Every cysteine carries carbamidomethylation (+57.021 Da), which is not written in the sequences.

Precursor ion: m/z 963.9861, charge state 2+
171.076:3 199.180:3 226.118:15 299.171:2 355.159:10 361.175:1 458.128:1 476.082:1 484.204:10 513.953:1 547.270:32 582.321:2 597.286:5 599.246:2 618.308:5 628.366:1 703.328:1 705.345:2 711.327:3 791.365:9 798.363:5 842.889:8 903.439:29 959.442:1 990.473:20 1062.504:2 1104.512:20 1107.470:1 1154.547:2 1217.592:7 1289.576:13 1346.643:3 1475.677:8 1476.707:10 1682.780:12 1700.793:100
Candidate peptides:
#1 IIPQEELNSPTSAPSSEK: 99%
PTMs: none | Formula: C82H135N21O32 | Error: -0.3 ppm | Matched intensity: 81% | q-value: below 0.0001 | Source protein: Membrane-associated guanylate kinase, WW and PDZ domain-containing protein 2 (MAGI2, Q86UL8) | Protein positions: 1006-1023
Peak assignments:
  199.18 a2
  226.12 int PQ
  355.16 int PQE
  484.20 int PQEE
  547.27 y5
  597.29 int PQEEL
  618.31 y6
  705.35 y7
  711.33 int PQEELN
  903.44 y9
  990.47 y10
  1104.51 y11
  1217.59 y12
  1346.64 y13
  1475.68 y14
  1682.78 y16-H2O
  1700.79 y16

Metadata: The material is from Homo sapiens. Sample conditions: material: kidney glomeruli (laser-microdissected, FFPE biopsy); clinical group: control (time zero kidney transplant). The peptides result from digestion with trypsin. The instrument was Q Exactive.